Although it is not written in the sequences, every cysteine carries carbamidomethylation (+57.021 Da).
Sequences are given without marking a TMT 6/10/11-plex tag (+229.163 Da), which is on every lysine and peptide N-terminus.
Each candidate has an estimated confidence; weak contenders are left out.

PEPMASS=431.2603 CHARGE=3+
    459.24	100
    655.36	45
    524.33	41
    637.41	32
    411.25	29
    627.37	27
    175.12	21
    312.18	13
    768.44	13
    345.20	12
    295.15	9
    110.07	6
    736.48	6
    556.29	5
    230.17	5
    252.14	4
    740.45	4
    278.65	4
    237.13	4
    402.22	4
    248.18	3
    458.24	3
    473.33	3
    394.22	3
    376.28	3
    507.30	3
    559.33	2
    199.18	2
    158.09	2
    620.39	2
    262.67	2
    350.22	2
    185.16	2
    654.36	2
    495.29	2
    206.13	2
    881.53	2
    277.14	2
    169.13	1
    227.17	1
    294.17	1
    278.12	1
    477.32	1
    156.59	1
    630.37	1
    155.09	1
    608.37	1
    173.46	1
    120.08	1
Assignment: N[Deamidated]GGPVLLVHR, very high
Elemental formula: C55[13C]4H99N16[15N]O15; Backbone bonds with an ion: 9 of 9; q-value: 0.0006; Precursor neutral mass: 1290.759 Da; Order not shown by the fragments: none
Annotation: Imm-H (110.07); y2^2 (156.59); y1-NH3 (158.09); y1 (175.12); internal-LL-CO (199.18); y3^2 (206.13); internal-LL (227.17); tag ion (230.17); internal-VH (237.13); y4^2 (262.67); y2-H2O (294.17); y2-NH3 (295.15); y2 (312.18); b1 (345.20); internal-LVH (350.22); y3-NH3 (394.22); b2 (402.22); y3 (411.25); b3 (459.24); y4-NH3 (507.30); y4 (524.33); b4 (556.29); b9^2 (559.33); y5-NH3 (620.39); a5 (627.37); y5 (637.41); b5 (655.36); y6 (736.48); a6 (740.45); b6 (768.44); b7 (881.53)

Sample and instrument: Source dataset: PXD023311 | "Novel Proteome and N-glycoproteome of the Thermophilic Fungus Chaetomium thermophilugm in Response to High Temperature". Species sampled: Thermochaetoides thermophila. Conditions of this sample: strain: CGMCC 3.17990; material: mycelium; medium: CCM medium; time: 3 days growth; temperature: 30, 50 and 55 °C mixed in one TMT set; fraction: 7. Enzyme used for proteolysis: trypsin. Peptides were fragmented with HCD and the spectra were recorded on Q Exactive Plus.